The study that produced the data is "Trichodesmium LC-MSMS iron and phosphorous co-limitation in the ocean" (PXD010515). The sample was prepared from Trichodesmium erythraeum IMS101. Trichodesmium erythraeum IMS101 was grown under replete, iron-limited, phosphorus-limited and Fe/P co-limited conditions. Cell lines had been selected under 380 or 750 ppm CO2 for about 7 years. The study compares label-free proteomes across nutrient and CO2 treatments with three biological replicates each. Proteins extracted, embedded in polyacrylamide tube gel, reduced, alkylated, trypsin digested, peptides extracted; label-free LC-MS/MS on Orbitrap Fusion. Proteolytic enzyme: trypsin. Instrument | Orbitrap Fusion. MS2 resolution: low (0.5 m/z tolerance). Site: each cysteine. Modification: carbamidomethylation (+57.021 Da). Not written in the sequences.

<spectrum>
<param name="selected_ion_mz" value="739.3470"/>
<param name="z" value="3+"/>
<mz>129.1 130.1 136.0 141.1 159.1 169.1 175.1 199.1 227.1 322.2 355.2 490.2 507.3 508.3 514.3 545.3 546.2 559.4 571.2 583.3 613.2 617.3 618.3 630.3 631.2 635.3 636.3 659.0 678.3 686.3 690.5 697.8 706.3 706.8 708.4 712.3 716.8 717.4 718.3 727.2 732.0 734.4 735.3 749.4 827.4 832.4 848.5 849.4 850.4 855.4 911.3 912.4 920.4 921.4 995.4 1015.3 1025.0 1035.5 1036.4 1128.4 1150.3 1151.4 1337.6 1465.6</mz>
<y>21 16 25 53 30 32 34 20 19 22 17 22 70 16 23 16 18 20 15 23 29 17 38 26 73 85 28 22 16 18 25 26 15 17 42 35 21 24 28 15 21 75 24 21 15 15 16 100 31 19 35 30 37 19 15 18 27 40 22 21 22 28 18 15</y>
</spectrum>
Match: APPEKDLEWDDADVQGQFR 0.99
Chemical formula: C97H142N26O34
Theoretical neutral mass: 2215.0182 Da
Cleavages seen: 11 of 18
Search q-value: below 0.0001
From protein: Leucine--tRNA ligase (leuS, Q114V5)
Location: 645-663
Observed mass: 2215.019 Da
Annotation: 141.1 = a2, 159.1 = W immonium, 169.1 = b2, 175.1 = y1, 322.2 = y2, 490.2 = y4-NH3, 507.3 = y4, 508.3 = y4 iso1, 617.3 = y5-H2O, 618.3 = y5-NH3, 635.3 = y5, 636.3 = y5 iso1, 717.4 = y6-NH3, 734.4 = y6, 735.3 = y6 iso1, 832.4 = y7-NH3, 849.4 = y7, 850.4 = y7 iso1, 855.4 = b15 2+, 911.3 = y15 2+, 920.4 = y8, 921.4 = y8 iso1, 1035.5 = y9, 1036.4 = y9 iso1, 1465.6 = y12